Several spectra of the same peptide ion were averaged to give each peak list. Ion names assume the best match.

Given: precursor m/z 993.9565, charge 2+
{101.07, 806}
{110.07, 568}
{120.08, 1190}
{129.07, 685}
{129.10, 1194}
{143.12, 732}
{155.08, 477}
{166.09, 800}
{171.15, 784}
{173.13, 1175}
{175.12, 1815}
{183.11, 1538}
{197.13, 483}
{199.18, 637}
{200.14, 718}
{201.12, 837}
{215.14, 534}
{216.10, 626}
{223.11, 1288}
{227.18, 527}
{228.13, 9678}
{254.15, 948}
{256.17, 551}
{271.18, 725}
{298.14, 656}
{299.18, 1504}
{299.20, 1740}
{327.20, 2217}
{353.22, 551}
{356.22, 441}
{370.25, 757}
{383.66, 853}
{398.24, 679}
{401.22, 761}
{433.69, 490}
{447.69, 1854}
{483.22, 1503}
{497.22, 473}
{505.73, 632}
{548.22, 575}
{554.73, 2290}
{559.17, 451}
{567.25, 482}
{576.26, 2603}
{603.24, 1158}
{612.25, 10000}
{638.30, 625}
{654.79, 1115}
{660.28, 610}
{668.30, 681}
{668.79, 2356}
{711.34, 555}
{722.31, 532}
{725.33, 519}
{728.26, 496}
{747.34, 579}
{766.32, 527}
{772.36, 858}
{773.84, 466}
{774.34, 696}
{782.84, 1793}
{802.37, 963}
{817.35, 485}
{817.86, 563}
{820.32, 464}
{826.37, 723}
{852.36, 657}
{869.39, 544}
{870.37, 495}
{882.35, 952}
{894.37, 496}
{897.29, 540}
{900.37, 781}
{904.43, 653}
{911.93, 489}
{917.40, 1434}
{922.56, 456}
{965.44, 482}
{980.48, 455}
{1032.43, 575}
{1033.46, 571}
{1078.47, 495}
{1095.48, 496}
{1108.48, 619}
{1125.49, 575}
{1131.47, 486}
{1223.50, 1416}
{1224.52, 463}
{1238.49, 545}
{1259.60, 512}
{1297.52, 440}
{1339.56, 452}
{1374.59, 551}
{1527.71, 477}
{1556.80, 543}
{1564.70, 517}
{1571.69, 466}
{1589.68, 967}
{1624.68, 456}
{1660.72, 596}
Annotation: 166.09 (y1 +F) | 223.11 (y2 +G) | 1032.43 (y9) | 1374.59 (y12 +DQV) | 1589.68 (y14 +SQ) | 1660.72 (y15 +A) | 129.07 (b2 +AG) | 228.13 (b3 +V) | 327.20 (b4 +V) | 398.24 (b5 +A) | 1108.48 (b11) | 1223.50 (b12 +D) | 1564.70 (b15 +LLD) | 1571.69 (y14-H2O) | 711.34 (b8-NH3) | 101.07 (a2) | 200.14 (a3) | 299.20 (a4) | 370.25 (a5) | 256.17 (int. GVV) | 120.08 (imm(F)) | 1224.52 (b12 13C)
Peptide matches:
1) AGVVASQDQVDDLLDSLGF plus a potassium ion in place of a proton (+37.956 Da), site not determined 99%
From protein: Protein phosphatase CheZ (cheZ, P0A9H9); Protein positions: 196-214; Taxon: Escherichia coli

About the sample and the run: Organism of origin: Escherichia coli. The experiment used HCD for fragmentation.